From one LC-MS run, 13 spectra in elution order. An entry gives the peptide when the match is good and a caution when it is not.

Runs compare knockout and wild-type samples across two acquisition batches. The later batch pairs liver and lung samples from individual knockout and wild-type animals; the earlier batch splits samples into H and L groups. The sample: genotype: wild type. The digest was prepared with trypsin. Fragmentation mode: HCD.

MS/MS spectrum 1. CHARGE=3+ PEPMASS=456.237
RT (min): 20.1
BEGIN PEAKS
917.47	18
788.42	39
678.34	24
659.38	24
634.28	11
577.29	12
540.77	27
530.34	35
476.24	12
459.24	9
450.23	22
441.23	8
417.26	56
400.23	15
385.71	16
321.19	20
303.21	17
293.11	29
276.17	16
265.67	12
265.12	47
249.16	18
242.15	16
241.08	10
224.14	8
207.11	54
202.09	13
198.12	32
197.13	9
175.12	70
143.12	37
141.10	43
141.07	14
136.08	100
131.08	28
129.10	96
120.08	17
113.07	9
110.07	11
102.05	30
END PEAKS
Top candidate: [+57.0215]-TKYEEEINKR, 0.75
Neutral mass: 1365.689 Da
Assignments: y1 = 175.12; y2 = 303.21; y3 = 417.26; y4 = 530.34; y4^2 = 265.67; y5 = 659.38; y6 = 788.42; y7 = 917.47; y7^2 = 459.24; y8^2 = 540.77; b3 = 450.23; y3-17 = 400.23; y5-18^2 = 321.19; y6-18^2 = 385.71; a1 = 131.08; YE-28 internal = 265.12; YE internal = 293.11; imm. E = 102.05; imm. Y = 136.08

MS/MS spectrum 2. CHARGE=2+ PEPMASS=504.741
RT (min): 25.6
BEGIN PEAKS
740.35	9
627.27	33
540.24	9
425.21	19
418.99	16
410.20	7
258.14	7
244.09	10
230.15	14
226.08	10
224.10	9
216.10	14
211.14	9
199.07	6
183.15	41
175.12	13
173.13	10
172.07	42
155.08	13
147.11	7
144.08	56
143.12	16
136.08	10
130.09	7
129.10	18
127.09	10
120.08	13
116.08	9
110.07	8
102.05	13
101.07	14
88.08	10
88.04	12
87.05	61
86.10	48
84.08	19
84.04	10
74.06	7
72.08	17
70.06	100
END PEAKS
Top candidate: [+57.0215]-GGPLSDSYR, 0.70
Neutral mass: 1007.467 Da
Assignments: y1 = 175.12; y3 = 425.21; y4 = 540.24; y5 = 627.27; y6 = 740.35; b2 = 172.07; y7-18^2 = 410.20; a1 = 87.05; a2 = 144.08; GP-28 internal = 127.09; GP internal = 155.08; PL-28 internal = 183.15; PL internal = 211.14; imm. P = 70.06; imm. L/I = 86.10; imm. D = 88.04; imm. Y = 136.08

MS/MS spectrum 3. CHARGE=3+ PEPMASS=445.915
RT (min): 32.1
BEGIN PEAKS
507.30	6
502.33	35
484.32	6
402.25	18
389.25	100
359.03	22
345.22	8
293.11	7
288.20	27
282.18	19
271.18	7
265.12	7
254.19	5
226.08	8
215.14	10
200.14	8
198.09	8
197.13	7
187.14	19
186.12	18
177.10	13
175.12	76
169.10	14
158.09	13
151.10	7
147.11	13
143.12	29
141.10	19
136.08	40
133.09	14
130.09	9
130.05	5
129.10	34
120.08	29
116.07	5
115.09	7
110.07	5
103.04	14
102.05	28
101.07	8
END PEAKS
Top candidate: [+57.0215]-LKYENELTLR, 0.40
Neutral mass: 1334.723 Da
Assignments: y1 = 175.12; y2 = 288.20; y3 = 389.25; y4 = 502.33; y1-17 = 158.09; y2-17 = 271.18; y3-18^2 = 186.12; y4-18 = 484.32; b2-17 = 282.18; b2-18^2 = 141.10; a1 = 143.12; LT-28 internal = 187.14; LT-18 internal = 197.13; LT internal = 215.14; YE-28 internal = 265.12; YE internal = 293.11; imm. E = 102.05; imm. Y = 136.08

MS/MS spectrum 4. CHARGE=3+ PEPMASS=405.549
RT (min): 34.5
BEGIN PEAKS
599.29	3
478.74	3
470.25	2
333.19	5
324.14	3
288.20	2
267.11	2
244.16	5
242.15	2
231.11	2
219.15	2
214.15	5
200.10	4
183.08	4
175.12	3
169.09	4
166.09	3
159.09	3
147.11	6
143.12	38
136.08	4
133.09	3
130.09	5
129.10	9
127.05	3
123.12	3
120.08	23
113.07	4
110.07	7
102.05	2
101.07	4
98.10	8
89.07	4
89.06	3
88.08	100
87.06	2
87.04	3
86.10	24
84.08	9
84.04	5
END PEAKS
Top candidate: [+57.0215]-LAQFVEHWK, 0.75
Neutral mass: 1213.625 Da
Assignments: y1 = 147.11; y2 = 333.19; y3 = 470.25; y4 = 599.29; b2 = 242.15; y1-18 = 129.10; y1-17 = 130.09; y7-17^2 = 478.74; a1 = 143.12; a2 = 214.15; imm. E-18 = 84.04; imm. K-17 = 84.08; imm. L/I = 86.10; imm. Q = 101.07; imm. E = 102.05; imm. H = 110.07; imm. F = 120.08; imm. W = 159.09

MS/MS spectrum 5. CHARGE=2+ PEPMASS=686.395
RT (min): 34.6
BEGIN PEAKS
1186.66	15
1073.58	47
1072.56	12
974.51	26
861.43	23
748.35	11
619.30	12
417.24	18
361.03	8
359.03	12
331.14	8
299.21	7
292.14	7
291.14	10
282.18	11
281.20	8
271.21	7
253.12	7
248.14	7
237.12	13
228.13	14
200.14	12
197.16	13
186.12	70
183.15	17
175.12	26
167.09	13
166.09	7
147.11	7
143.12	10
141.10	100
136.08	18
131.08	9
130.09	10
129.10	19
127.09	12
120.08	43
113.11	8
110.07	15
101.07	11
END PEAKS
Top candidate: KGLQRIEELER isolated at M+1, 0.35
Neutral mass: 1370.775 Da (M+1 peak)
Assignments: y1 = 175.12; y3 = 417.24; b2 = 186.12; b3 = 299.21; b3-18 = 281.20; b3-17 = 282.18; a3 = 271.21; imm. Q = 101.07

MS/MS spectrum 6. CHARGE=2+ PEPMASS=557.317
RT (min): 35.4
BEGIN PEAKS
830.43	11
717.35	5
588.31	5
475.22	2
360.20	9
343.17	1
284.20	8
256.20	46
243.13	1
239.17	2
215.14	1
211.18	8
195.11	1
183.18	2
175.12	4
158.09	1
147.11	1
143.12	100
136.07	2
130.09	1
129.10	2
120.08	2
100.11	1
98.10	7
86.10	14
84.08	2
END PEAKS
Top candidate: [+57.0215]-IILEIDNAR, 0.75
Neutral mass: 1112.619 Da
Assignments: y1 = 175.12; y3 = 360.20; y4 = 475.22; y5 = 588.31; y6 = 717.35; y7 = 830.43; b2 = 284.20; y1-17 = 158.09; y3-17 = 343.17; a1 = 143.12; a2 = 256.20; LE-28 internal = 215.14; LE internal = 243.13; imm. L/I = 86.10

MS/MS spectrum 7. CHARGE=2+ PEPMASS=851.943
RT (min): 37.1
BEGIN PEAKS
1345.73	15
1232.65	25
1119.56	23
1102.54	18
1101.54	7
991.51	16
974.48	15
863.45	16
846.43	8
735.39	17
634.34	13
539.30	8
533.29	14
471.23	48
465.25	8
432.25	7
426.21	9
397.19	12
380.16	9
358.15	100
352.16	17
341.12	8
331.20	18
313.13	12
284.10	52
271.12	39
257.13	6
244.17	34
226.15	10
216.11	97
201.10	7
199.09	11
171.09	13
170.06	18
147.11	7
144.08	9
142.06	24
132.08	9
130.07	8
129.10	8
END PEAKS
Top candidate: [+57.0215]-WNLLQQQTTTTSPK, 0.65
Neutral mass: 1701.871 Da
Assignments: y1 = 147.11; y2 = 244.17; y3 = 331.20; y4 = 432.25; y5 = 533.29; y6 = 634.34; y7 = 735.39; y8 = 863.45; y9 = 991.51; y10 = 1119.56; y11 = 1232.65; y12 = 1345.73; b2 = 358.15; b3 = 471.23; y1-18 = 129.10; y2-18 = 226.15; y8-17 = 846.43; y9-17 = 974.48; y10-18 = 1101.54; y10-17 = 1102.54; b2-17 = 341.12; a1 = 216.11; QQ internal = 257.13

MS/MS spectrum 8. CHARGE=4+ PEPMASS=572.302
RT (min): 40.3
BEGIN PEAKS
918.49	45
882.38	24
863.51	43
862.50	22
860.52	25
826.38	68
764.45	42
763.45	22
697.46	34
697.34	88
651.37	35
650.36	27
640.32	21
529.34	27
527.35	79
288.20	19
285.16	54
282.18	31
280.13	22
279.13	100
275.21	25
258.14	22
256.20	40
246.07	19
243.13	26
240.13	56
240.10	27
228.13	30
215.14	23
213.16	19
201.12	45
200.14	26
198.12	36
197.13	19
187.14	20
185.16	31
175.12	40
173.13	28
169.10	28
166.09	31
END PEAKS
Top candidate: unidentified
Neutral mass: 2285.179 Da

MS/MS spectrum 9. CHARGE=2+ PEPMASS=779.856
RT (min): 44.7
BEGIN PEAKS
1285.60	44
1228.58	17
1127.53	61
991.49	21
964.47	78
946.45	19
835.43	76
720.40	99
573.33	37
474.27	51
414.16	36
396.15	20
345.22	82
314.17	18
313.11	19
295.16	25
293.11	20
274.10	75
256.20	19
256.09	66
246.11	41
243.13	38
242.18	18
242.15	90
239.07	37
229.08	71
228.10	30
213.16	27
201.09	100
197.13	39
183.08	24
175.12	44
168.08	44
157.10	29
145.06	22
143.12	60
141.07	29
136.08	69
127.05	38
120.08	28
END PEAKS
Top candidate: [+57.0215]-DTGTYEDFVEGLR, 0.70
Neutral mass: 1557.697 Da
Assignments: y1 = 175.12; y3 = 345.22; y4 = 474.27; y5 = 573.33; y6 = 720.40; y7 = 835.43; y8 = 964.47; y9 = 1127.53; y10 = 1228.58; y11 = 1285.60; b2 = 274.10; y8-18 = 946.45; b2-18 = 256.09; b3-18 = 313.11; b4-18 = 414.16; a1 = 145.06; a2 = 246.11; YE internal = 293.11; imm. F = 120.08; imm. Y = 136.08

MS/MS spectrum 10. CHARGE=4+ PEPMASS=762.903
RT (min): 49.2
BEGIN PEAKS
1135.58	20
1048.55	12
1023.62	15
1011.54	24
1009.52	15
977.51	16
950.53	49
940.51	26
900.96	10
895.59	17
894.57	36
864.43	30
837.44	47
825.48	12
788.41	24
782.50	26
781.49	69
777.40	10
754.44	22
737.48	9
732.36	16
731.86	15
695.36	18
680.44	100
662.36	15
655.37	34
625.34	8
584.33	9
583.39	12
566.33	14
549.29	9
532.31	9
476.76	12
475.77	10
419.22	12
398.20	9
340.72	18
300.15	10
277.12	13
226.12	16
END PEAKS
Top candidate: KVADALANAAGHLDDLPGALSALSDLH[+57.0215]AHK, 0.20; alternatively KVADALANAAGHLDDLPGALSALSDLHAH[+57.0215]K, 0.20
Neutral mass: 3047.583 Da
Assignments (best match): y4 = 549.29; y5 = 662.36; y6 = 777.40; y7 = 864.43; y8 = 977.51; y9 = 1048.55; y10 = 1135.58; b15^2 = 731.86; b16^2 = 788.41; b19^2 = 900.96; b9-17 = 837.44; b9-17^2 = 419.22; PGA internal = 226.12; DAL internal = 300.15; b15^2+i = 732.36

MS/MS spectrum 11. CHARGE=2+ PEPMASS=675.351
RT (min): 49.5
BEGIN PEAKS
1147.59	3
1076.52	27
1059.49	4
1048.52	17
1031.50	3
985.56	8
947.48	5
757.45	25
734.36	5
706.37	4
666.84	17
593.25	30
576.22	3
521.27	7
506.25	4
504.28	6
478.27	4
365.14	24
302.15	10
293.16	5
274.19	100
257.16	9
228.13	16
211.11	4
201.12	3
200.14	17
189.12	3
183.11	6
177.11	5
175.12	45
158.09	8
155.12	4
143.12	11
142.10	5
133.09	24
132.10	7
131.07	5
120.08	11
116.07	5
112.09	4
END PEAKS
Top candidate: NLDLDGIIAEVR and a sodium ion in place of a proton (+21.982 Da), position not fixed by the fragments, 0.90
Neutral mass: 1348.687 Da
Assignments: y1 = 175.12; y2 = 274.19; y7 = 757.45; y9 = 985.56; b2 = 228.13; b3 = 365.14; b5 = 593.25; b9 = 947.48; b10 = 1076.52; y1-17 = 158.09; y2-17 = 257.16; b2-17 = 211.11; b5-17 = 576.22; b10-17 = 1059.49; a2 = 200.14; a10 = 1048.52; precursor-17^2 = 666.84; imm. R-17 = 112.09

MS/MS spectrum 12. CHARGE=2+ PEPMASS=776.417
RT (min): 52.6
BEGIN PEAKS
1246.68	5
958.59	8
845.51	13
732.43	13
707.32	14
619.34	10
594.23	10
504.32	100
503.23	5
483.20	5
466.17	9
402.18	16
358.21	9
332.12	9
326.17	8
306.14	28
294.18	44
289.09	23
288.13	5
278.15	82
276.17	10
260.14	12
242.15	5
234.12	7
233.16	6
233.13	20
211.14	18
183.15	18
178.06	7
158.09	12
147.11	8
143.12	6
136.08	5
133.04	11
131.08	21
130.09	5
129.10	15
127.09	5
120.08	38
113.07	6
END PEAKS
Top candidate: [+57.0215]-TFC[+57.0215]QLILDPIFK, 0.70
Neutral mass: 1550.819 Da
Assignments: y1 = 147.11; y2 = 294.18; y4 = 504.32; y5 = 619.34; y6 = 732.43; y7 = 845.51; y8 = 958.59; y10 = 1246.68; b2 = 306.14; b3 = 466.17; b4 = 594.23; b5 = 707.32; y1-18 = 129.10; y1-17 = 130.09; y2-18 = 276.17; b2-18 = 288.13; a1 = 131.08; a2 = 278.15; PI-28 internal = 183.15; PI internal = 211.14; QL internal = 242.15; C[+57.0215]Q internal = 289.09; LDP internal = 326.17; PIF internal = 358.21; C[+57.0215]QL internal = 402.18; imm. F = 120.08; imm. C(cam) = 133.04

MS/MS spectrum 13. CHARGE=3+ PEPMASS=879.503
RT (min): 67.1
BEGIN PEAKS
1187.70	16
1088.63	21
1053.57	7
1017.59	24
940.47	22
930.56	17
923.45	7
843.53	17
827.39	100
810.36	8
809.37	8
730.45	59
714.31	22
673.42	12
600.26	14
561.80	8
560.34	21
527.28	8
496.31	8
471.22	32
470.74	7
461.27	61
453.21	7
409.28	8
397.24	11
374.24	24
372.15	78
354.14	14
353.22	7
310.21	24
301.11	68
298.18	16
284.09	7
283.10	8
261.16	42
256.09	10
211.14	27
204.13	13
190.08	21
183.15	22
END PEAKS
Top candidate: [+57.0215]-DQAVENILLSPLVVASSLGLVSLGGK, 0.55; alternatively D[+57.0215]QAVENILLSPLVVASSLGLVSLGGK, 0.15
Neutral mass: 2635.487 Da
Assignments (best match): y2 = 204.13; y3 = 261.16; y4 = 374.24; y5 = 461.27; y6 = 560.34; y7 = 673.42; y8 = 730.45; y9 = 843.53; y10 = 930.56; y11 = 1017.59; y12 = 1088.63; y13 = 1187.70; b2 = 301.11; b3 = 372.15; b4 = 471.22; b5 = 600.26; b6 = 714.31; b7 = 827.39; b8 = 940.47; b2-18 = 283.10; b2-17 = 284.09; b3-18 = 354.14; b4-18 = 453.21; b7-18 = 809.37; b7-17 = 810.36; b8-17 = 923.45; PL-28 internal = 183.15; PL internal = 211.14; LSP internal = 298.18; PLV internal = 310.21; SPLV internal = 397.24; PLVV internal = 409.28